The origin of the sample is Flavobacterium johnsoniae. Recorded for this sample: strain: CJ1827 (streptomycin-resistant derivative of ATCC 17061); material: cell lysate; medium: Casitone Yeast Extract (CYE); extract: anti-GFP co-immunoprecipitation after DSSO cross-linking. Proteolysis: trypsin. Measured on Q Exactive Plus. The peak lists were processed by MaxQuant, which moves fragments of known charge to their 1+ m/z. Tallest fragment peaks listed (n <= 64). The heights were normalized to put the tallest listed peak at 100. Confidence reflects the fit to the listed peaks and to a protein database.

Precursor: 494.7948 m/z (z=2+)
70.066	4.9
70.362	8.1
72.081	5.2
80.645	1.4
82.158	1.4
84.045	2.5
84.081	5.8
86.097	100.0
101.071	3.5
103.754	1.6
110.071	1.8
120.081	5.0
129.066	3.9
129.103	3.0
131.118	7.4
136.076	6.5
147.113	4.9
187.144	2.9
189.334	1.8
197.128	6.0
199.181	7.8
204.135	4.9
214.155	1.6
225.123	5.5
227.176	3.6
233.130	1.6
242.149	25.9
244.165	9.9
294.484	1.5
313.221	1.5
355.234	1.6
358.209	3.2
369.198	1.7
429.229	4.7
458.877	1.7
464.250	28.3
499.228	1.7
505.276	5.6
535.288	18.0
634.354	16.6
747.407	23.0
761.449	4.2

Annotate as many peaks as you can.
147.113 y1 +K
204.135 y2 +G
464.250 y4 +PY
535.288 y5 +A
634.354 y6 +V
129.066 b2 +GA
242.149 b3 +L
355.234 b4 +L
129.103 y1-H2O
101.071 a2
214.155 a3
199.181 int(LL-CO)
227.176 int(LL)
70.066 Imm-P
72.081 Imm-V
84.081 Imm-K-NH3
86.097 Imm-L/I
136.076 Imm-Y

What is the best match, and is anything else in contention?
GALLVAPYGK
Estimated confidence: very strong
Close rivals: n/a

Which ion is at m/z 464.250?
Peak at m/z 464.250, assigned y4: the last 4 residues (PYGK), charge 1+.

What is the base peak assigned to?
The peak at m/z 86.097 is the ion Imm-L/I, which here means the immonium ion of leucine or isoleucine.

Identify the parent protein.
GlcNAc-PI de-N-acetylase (SAMN05444388_11021, A0A1M5SIW9), residues 790 to 799 (shared; other genes: 1).

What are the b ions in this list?
b2, b3 and b4.